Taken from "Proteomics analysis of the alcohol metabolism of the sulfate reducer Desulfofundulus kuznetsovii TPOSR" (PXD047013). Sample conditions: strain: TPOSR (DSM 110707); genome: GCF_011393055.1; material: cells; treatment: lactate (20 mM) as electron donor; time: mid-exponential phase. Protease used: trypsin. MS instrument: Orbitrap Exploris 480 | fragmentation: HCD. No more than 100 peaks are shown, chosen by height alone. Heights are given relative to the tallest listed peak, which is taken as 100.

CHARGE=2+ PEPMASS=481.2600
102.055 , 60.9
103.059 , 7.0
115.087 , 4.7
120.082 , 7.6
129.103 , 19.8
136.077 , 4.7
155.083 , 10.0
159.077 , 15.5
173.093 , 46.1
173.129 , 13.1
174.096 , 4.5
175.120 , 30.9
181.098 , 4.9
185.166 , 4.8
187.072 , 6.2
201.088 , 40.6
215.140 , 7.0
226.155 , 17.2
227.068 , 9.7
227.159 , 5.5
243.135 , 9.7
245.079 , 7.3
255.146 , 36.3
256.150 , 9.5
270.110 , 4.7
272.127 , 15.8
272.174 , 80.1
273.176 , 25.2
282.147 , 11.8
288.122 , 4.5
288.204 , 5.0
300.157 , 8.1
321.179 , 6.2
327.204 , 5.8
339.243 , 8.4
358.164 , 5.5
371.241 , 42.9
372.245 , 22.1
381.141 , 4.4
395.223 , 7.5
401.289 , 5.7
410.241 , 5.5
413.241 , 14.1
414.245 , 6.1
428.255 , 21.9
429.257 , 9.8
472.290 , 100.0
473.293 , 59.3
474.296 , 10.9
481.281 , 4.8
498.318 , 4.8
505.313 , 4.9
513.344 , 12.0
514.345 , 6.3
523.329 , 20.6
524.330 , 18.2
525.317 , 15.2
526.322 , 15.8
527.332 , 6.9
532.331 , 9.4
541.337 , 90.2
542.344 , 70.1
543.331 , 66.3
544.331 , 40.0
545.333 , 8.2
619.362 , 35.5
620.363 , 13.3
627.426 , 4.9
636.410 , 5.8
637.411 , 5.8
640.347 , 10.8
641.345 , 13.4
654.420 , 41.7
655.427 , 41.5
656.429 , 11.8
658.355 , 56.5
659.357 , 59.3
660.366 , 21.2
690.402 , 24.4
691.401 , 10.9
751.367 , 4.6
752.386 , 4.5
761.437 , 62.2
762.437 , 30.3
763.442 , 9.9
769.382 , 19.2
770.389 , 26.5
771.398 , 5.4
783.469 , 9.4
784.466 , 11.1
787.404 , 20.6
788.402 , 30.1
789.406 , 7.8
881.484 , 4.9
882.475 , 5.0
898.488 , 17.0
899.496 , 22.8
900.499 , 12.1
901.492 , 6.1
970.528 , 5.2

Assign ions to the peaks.
y1 175.120, y2 288.204, y3 401.289, y5 619.362, y6 690.402, y7 761.437, b2 201.088, b3 272.127, b8 787.404, a2 173.093, E immonium 102.055, E immonium 13C 103.059, a2 13C 174.096, y5 13C 620.363, y6 13C 691.401, y7 13C 762.437, y7 13C2 763.442

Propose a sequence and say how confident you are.
AEAAAM(+15.99)LLR (prob. 0.90)
Probable co-eluting peptide: KPTTILEDATVPR, charge 3, m/z 480.94; its peaks: b2 226.155, y2 272.174, b3 327.204, y3 371.241, b4 428.255, y4 472.290, b5 541.337, y5 543.331, b6 654.420, y6 658.355, b7 783.469, b8 898.488